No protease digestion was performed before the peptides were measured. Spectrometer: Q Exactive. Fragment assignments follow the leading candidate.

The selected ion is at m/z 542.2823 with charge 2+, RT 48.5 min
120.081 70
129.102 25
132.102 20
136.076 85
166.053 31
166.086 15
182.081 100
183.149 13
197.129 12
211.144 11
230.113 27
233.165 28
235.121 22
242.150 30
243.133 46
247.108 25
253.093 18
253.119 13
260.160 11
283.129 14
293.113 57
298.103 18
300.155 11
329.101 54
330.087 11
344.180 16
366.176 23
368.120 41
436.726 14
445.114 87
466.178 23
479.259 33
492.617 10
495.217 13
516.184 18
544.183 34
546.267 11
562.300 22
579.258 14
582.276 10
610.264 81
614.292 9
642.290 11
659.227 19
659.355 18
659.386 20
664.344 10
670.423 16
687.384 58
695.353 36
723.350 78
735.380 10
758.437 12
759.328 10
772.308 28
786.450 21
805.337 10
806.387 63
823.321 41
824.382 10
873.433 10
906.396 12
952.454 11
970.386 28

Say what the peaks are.
132.102 -> y1 | 242.150 -> y2-H2O | 243.133 -> y2-NH3 | 260.160 -> y2 | 344.180 -> y3-NH3 | 546.267 -> b5-CH4SO | 610.264 -> b5 | 659.355 -> b6-CH4SO | 695.353 -> a6 | 723.350 -> b6 | 806.387 -> b7-H2O | 952.454 -> b8

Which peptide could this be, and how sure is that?
#1 M[Oxidation]PHDLITQL: 99%

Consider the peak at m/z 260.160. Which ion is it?
The peak at m/z 260.160 is assigned to y2, which represents the last 2 residues (QL), charge 1+.

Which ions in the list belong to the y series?
y1 and y2.